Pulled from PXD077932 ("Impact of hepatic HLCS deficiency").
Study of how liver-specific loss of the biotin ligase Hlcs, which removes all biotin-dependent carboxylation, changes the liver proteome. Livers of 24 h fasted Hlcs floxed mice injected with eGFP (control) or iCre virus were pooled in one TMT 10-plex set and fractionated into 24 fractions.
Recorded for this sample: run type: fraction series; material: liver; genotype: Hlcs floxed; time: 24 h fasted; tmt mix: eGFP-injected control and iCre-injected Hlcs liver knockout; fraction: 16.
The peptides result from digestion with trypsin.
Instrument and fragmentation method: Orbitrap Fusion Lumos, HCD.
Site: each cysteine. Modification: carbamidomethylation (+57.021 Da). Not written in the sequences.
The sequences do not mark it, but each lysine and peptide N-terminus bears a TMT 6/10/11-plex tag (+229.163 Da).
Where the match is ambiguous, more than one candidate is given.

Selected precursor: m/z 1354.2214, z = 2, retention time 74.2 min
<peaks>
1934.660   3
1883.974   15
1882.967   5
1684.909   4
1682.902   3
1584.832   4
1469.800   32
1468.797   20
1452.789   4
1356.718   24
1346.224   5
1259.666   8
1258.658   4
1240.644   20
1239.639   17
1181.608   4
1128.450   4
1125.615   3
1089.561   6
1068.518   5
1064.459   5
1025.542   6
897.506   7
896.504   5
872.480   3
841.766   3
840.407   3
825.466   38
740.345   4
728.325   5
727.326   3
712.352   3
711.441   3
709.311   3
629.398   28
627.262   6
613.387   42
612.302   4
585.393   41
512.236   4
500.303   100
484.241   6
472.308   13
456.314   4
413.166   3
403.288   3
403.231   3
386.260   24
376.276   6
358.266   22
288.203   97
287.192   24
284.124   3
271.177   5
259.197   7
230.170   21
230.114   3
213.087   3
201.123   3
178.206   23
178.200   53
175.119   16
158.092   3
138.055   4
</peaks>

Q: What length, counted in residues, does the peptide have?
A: Residue count: 23.

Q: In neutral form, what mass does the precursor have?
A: 2706.428 Da, where the mass equals 2 times (m/z − 1.00728).

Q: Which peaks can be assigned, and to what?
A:
500.303 b3
288.203 y2
613.387 b4
585.393 a4
825.466 b6
1469.800 y13 iso1
629.398 y5
287.192 b1
386.260 b2
358.266 a2
230.170 tag ion
1240.644 y11-H2O
1468.797 y13
1239.639 b10
175.119 y1
472.308 a3
259.197 a1
1025.542 b8
627.262 internal PN[Deamidated]AEVD
484.241 internal PGLSE
1882.967 y17
896.504 b7
271.177 y2-NH3
512.236 internal PN[Deamidated]AEV
612.302 internal PGLSEQ
1258.658 y11
872.480 y7
213.087 internal PN[Deamidated]
284.124 internal PN[Deamidated]A
1682.902 y15
158.092 y1-NH3
403.231 y3
201.123 internal LS
413.166 internal PN[Deamidated]AE

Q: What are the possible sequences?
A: {"GVNLPN[Deamidated]AEVDLPGLSEQDLLDLR": "98%"}

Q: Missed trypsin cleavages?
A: No missed sites.